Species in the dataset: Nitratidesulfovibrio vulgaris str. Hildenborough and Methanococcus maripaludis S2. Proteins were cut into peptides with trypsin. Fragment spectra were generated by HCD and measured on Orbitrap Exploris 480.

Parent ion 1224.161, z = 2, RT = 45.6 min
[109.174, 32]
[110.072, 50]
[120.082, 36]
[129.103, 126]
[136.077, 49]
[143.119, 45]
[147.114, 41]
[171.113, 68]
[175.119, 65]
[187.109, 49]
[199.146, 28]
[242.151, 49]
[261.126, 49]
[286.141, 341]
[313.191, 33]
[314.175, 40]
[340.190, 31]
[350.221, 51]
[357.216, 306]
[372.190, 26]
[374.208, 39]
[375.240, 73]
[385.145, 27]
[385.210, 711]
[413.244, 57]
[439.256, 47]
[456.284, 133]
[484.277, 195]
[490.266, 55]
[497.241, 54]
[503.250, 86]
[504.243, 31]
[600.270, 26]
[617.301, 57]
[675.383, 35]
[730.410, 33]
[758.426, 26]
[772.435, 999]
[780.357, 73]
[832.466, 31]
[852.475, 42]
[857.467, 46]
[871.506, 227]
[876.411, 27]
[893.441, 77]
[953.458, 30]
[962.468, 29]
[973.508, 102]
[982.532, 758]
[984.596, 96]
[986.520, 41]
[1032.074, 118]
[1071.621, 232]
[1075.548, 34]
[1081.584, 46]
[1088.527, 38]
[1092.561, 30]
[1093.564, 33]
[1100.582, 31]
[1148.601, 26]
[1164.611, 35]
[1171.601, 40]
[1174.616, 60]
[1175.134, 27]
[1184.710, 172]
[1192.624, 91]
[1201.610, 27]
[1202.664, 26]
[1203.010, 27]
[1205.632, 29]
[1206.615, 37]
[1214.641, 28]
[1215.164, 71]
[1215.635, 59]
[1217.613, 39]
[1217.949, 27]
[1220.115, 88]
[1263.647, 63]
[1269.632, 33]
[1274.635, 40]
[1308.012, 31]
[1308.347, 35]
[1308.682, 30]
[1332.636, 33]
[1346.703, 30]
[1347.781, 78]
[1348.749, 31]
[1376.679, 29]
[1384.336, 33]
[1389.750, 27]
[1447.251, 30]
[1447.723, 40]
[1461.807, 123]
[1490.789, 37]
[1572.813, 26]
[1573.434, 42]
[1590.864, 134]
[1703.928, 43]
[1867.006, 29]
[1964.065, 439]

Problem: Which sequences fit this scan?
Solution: VADVVPYLENYLSLVPGKDTVR
Est. probability: 90%

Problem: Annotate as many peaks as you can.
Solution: 136.077: Imm-Y; 143.119: a2; 171.113: b2; 175.119: y1; 199.146: internal VV; 261.126: internal PY; 286.141: b3; 314.175: internal DVV; 357.216: a4; 374.208: internal PYL; 375.240: y3; 385.210: b4; 456.284: a5; 484.277: b5; 490.266: y4; 503.250: internal PYLE; 675.383: y6; 772.435: y7; 780.357: internal PYLENY; 852.475: y15++; 857.467: b8; 871.506: y8; 973.508: y17-H2O++; 982.532: y17++; 984.596: y9; 986.520: b9; 1032.074: y18++; 1071.621: y10; 1081.584: y19++; 1100.582: b10; 1174.616: y21++; 1184.710: y11; 1215.164: precursor-H2O++; 1215.635: precursor-NH3++; 1263.647: b11; 1347.781: y12; 1461.807: y13; 1572.813: y14-H2O; 1590.864: y14; 1703.928: y15; 1867.006: y16; 1964.065: y17

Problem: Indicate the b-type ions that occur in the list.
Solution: b2, b3, b4, b5, b8, b9, b10 and b11.

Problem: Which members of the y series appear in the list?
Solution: y1, y3, y4, y6, y7, y8, y9, y10, y11, y12, y13, y14, y15, y16, y17, y18, y19 and y21.

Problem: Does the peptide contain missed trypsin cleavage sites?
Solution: Count: 1. Location: after K18.